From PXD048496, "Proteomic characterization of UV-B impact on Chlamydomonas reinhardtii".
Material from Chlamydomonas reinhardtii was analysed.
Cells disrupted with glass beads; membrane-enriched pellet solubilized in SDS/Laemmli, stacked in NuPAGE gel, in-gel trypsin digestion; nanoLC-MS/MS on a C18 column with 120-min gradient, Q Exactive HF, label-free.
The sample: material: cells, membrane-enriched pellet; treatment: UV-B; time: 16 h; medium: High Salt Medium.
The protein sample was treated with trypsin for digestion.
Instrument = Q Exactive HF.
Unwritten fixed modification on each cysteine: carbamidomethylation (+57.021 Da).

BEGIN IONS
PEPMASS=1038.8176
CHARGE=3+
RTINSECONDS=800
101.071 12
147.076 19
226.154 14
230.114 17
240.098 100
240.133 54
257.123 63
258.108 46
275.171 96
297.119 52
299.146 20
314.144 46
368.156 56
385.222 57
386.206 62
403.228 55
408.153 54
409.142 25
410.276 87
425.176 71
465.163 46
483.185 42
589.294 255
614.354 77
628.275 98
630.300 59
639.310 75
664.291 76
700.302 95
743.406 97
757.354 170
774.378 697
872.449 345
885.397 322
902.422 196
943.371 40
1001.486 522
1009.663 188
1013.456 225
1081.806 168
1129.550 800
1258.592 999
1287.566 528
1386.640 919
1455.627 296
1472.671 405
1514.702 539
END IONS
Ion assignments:
- y1 +Q, 147.076
- y2 +K, 275.171
- y3 +Q, 403.228
- y5 +GE, 589.294
- y7 +GQ, 774.378
- y8 +Q, 902.422
- y13, 1472.671
- b2 +KP, 226.154
- b4 +LA, 410.276
- b7 +GFE, 743.406
- b8 +E, 872.449
- b9 +E, 1001.486
- b10 +Q, 1129.550
- b11 +E, 1258.592
- b12 +Q, 1386.640
- b13 +Q, 1514.702
- y3-H2O, 385.222
- y3-NH3, 386.206
- y7-NH3, 757.354
- y8-NH3, 885.397
- y9-NH3, 1013.456
- y13-NH3, 1455.627
- int(EQ-CO), 230.114
- int(EQ-H2O), 240.098
- int(QQ), 257.123
- int(EQ), 258.108
- int(QQG), 314.144
- immonium Q, 101.071
Peptide matches:
  KPLAGFEEEQEQQQGQEQQQGQGEQKQ, probability 99%
Modified residues: none; Explained intensity: 80%; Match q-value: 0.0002; Species: Chlamydomonas reinhardtii; Measured neutral mass: 3113.431 Da; Stretches of unproven order: K1-P2, L3-A4, G5-E7, G15-Q19, G21-Q22, G23-E24